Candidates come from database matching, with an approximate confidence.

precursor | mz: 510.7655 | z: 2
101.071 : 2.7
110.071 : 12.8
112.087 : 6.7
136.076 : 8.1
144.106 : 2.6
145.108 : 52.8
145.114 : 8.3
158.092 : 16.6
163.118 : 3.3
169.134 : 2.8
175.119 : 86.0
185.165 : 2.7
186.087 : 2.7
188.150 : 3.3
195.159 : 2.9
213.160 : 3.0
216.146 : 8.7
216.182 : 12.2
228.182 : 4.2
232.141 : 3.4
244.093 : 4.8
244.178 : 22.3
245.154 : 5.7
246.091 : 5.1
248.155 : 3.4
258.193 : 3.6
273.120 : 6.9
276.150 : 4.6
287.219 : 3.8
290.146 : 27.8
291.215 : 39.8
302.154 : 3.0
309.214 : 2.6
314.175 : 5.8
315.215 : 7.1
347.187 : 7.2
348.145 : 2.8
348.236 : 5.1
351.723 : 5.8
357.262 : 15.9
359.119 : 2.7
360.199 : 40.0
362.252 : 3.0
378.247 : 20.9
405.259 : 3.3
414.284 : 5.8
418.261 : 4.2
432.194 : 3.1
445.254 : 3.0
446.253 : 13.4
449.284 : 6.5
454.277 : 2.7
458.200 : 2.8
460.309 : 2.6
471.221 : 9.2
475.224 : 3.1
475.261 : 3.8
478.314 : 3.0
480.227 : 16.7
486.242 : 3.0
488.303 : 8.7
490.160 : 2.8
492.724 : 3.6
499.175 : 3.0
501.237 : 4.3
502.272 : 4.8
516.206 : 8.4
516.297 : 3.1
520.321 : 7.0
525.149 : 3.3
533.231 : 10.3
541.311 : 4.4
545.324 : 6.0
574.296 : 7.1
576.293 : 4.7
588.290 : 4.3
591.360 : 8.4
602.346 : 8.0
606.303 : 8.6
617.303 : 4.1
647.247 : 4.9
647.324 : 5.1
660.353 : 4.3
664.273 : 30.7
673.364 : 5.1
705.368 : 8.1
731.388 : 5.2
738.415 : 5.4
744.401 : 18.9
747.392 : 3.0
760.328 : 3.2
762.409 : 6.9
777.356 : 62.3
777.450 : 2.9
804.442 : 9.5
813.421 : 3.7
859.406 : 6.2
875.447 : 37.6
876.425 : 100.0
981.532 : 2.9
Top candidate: (+144.10)-VIMNEDR, probability 0.99
Molecular formula: C39[13C]3H73N12[15N]O14S
Monoisotopic mass: 1019.5192 Da
Mass error: -2.7 ppm
Matched intensity: 39%
Bonds covered: 6 of 6
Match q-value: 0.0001
Protein match: Coagulation factor XIII A chain (F13a1, Q8BH61)
Location: 135-141
Observed mass: 1019.516 Da
Order not fixed by the main ion series: none
Labelled peaks:
175.12	y1
777.36	y6
145.11	whole tag
664.27	y5
290.15	y2
244.18	b1
158.09	y1-NH3
357.26	b2
216.18	a1
533.23	y4
488.30	b3
516.21	y4-NH3
602.35	b4
273.12	y2-NH3
112.09	imm R-NH3
731.39	b5
647.25	y5-NH3
760.33	y6-NH3
490.16	internal MNED
359.12	internal NED
460.31	a3

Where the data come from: The sample was taken from Mus musculus. Sample conditions: material: sperm; itraq mix: Cmtm4 knockout and wild type. Protein cleavage by trypsin. Instrument = Q Exactive.